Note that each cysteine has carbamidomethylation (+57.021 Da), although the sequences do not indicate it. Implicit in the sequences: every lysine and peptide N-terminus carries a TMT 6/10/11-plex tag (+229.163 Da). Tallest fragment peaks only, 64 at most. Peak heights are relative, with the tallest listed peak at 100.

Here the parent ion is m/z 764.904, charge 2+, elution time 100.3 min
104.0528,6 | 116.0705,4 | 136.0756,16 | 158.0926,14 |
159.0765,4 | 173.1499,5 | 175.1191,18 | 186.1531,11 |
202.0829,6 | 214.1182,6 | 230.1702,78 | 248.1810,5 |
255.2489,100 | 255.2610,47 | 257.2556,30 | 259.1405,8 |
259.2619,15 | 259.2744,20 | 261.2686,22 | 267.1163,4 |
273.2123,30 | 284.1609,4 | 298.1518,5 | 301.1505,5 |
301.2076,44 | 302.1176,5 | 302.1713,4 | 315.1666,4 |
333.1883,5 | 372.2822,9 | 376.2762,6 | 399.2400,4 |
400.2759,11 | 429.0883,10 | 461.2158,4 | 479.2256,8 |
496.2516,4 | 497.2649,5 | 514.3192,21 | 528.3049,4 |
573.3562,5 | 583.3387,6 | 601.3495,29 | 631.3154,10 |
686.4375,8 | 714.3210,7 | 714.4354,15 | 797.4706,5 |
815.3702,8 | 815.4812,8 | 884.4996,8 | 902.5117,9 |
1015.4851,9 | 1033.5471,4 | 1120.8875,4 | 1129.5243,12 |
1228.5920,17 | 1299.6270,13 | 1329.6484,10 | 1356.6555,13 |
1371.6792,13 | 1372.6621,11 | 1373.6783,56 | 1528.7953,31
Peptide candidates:
1) AVNSLTSMYGTR (99%)
Elemental formula: C62[13C]4H110N17[15N]O21S; Explained intensity: 51%; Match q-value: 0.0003; From protein: Carboxypeptidase A1 (A0A3Q2CNH8); Protein positions: 339-350; Protein's organism: Cyprinodon variegatus; Residues whose order the peaks leave open: G10-T11
Fragment assignments: y1+ = 175.12, y3+ = 333.19, y4+ = 496.25, y6+ = 714.32, y7+ = 815.37, y9+ = 1015.49, y10+ = 1129.52, y11+ = 1228.59, b1+ = 301.21, b2+ = 400.28, b3+ = 514.32, b4+ = 601.35, b5+ = 714.44, b6+ = 815.48, b7+ = 902.51, b8+ = 1033.55, y1-NH3+ = 158.09, y2-NH3+ = 259.14, y4-NH3+ = 479.23, b4-H2O+ = 583.34, b6-H2O+ = 797.47, b7-H2O+ = 884.50, a1+ = 273.21, a2+ = 372.28, a4+ = 573.36, a5+ = 686.44, prec+ = 1528.80, internal SLT-H2O = 284.16, internal VNS = 301.15, internal SLT = 302.17, internal NSL = 315.17, immonium M = 104.05, immonium Y = 136.08, cleaved tag = 230.17

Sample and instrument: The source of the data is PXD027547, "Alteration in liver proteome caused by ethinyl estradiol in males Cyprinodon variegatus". In terms of species, the sample is from Cyprinodon variegatus. Sample details: run type: fraction series; material: liver; sex: male; TMT mix: 5 ethinyl estradiol 100 ng/L pools and 5 solvent control (DMSO) pools; time: 7 days exposure. Enzymatic digestion was performed using trypsin. Recorded on LTQ Orbitrap Elite.